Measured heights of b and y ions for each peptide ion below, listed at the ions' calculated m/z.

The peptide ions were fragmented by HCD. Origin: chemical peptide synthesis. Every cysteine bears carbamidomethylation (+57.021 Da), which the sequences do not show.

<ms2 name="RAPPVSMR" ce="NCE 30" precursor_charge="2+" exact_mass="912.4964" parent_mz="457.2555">
<mass_to_charge>175.119 211.629 228.146 295.160 304.679 306.159 325.198 343.686 492.260 521.319 589.313 608.352 686.365 739.392 757.403</mass_to_charge>
<intensity>879 80 340 40 30 50 50 589 50 360 210 430 999 330 639</intensity>
<ion>"y1" "b4 2+" "b2" "y5 2+" "b6 2+" "y2" "b3" "y6 2+" "y4" "b5" "y5" "b6" "y6" "b7" "y7"</ion>
</ms2>

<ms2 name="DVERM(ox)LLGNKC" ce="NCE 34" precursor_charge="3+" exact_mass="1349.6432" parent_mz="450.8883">
<mass_to_charge>179.048 215.103 250.627 296.150 307.143 324.145 380.687 421.186 478.208 500.246 504.260 568.781 591.292 618.315 647.282 704.376 760.366</mass_to_charge>
<intensity>539 280 70 40 470 230 30 100 999 150 90 380 230 20 410 20 320</intensity>
<ion>"y1" "b2" "b4 2+" "y5 2+" "y2" "b5 2+" "b6 2+" "y3" "y4" "b4" "y8 2+" "y9 2+" "y5" "y10 2+" "b5" "y6" "b6"</ion>
</ms2>

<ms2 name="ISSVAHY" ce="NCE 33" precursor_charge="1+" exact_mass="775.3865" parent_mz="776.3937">
<mass_to_charge>201.123 288.155 319.140 387.224 390.177 458.261 489.246 576.278 595.320 663.310</mass_to_charge>
<intensity>30 40 999 30 370 60 50 80 260 90</intensity>
<ion>"b2" "b3" "y2" "b4" "y3" "b5" "y4" "y5" "b6" "y6"</ion>
</ms2>

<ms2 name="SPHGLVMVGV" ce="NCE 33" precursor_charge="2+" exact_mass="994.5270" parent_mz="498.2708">
<mass_to_charge>118.086 175.108 185.092 274.176 296.166 322.151 361.686 379.172 405.217 406.228 492.257 504.285 591.325 722.365 821.434 878.455</mass_to_charge>
<intensity>380 999 10 120 10 90 30 120 90 10 240 100 619 779 160 120</intensity>
<ion>"y1" "y2" "b2" "y3" "b6 2+" "b3" "b7 2+" "b4" "y4" "y8 2+" "b5" "y5" "b6" "b7" "b8" "b9"</ion>
</ms2>

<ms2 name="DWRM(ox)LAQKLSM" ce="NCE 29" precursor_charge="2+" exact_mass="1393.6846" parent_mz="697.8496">
<mass_to_charge>150.058 237.090 302.114 350.174 395.189 458.215 459.219 478.269 523.266 547.296 579.808 605.250 606.328 623.324 640.336 677.365 718.334 789.371 917.430 1045.525 1158.609</mass_to_charge>
<intensity>110 120 20 50 40 30 60 160 150 30 999 20 50 430 539 30 100 200 390 120 20</intensity>
<ion>"y1" "y2" "b2" "y3" "b6 2+" "b3" "b7 2+" "y4" "b8 2+" "y9 2+" "b9 2+" "b4" "y5" "b10 2+" "y10 2+" "y6" "b5" "b6" "b7" "b8" "b9"</ion>
</ms2>